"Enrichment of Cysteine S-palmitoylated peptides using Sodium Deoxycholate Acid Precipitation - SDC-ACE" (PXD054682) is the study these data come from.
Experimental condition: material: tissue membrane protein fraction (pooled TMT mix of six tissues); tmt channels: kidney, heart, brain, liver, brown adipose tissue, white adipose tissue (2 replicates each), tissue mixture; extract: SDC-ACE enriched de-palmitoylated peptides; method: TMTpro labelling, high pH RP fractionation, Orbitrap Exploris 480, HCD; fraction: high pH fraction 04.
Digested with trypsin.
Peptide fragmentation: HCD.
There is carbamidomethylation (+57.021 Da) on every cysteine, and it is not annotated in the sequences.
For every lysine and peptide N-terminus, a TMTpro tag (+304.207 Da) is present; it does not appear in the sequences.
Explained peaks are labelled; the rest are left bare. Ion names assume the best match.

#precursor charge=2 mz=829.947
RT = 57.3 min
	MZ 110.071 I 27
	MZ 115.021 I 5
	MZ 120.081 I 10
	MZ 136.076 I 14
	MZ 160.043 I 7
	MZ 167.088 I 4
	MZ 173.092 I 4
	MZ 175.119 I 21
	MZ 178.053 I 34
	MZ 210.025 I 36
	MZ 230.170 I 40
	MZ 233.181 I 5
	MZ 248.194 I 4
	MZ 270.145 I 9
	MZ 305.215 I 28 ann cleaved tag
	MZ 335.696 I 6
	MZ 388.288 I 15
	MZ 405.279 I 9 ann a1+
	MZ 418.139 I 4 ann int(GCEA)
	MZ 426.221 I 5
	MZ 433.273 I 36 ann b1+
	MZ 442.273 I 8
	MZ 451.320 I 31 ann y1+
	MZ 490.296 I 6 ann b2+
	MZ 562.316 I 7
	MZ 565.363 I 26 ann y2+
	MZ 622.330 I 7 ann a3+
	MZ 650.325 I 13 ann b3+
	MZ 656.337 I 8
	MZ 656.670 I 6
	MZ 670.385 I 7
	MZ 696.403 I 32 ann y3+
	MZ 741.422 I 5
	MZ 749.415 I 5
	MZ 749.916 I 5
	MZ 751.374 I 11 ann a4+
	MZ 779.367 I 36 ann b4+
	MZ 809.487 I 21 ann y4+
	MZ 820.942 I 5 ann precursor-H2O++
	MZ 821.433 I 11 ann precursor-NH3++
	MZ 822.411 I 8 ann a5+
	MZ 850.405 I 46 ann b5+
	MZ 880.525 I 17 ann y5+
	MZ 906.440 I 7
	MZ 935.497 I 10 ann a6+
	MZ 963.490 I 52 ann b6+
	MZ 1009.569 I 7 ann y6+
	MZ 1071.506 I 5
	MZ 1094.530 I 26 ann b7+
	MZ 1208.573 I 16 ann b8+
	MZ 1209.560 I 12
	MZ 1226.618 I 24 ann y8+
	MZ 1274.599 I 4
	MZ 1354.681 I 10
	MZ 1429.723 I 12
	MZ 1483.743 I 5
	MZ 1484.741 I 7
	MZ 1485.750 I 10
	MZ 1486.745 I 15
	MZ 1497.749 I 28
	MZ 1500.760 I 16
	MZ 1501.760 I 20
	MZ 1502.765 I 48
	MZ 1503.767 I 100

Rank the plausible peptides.
QGCEALMNK 0.99

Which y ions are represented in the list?
y1, y2, y3, y4, y5, y6 and y8.

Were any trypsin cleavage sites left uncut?
No missed sites.

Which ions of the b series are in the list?
b1, b2, b3, b4, b5, b6, b7 and b8.